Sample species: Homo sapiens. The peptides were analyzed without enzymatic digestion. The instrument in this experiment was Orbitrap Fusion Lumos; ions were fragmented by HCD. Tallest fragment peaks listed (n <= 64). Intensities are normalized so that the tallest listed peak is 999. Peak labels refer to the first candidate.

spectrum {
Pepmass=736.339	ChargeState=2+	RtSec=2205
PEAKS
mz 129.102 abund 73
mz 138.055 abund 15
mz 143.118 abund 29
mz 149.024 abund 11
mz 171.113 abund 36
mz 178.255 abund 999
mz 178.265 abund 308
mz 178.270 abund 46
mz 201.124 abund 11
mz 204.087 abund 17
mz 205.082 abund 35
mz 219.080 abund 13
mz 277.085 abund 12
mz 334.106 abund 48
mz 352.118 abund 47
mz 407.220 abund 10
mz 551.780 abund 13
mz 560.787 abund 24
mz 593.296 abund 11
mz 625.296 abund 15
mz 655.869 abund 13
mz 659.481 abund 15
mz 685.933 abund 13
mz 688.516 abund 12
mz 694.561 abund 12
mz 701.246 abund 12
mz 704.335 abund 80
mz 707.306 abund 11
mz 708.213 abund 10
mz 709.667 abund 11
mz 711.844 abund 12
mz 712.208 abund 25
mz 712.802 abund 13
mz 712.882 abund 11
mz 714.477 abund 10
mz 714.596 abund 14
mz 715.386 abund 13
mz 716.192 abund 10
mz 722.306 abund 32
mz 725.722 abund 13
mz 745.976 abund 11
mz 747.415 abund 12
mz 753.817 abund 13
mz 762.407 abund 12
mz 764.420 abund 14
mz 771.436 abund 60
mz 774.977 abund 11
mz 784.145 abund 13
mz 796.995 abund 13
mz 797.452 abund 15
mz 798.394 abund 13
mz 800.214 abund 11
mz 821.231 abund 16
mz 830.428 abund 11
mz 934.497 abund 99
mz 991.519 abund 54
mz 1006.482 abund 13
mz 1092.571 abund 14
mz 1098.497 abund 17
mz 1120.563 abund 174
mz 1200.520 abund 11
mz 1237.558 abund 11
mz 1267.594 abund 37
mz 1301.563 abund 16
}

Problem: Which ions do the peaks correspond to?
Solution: 143.118 [a2], 171.113 [b2], 205.082 [y2], 334.106 [y3-H2O], 352.118 [y3], 551.780 [b10-H2O²⁺], 560.787 [b10²⁺], 625.296 [b11-H2O²⁺], 701.246 [y6], 771.436 [b7], 934.497 [b8], 991.519 [b9], 1092.571 [a10], 1120.563 [b10], 1200.520 [y10], 1267.594 [b11], 1301.563 [y11]

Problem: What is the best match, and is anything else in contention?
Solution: VATLRETYGEM[Oxidation]AD
Confidence: high

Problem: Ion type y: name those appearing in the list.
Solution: y2, y3, y6, y10 and y11.

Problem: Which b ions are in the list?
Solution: b2, b7, b8, b9, b10 and b11.

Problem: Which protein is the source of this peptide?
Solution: Albumin (ALB, P02768), residues 101 to 113.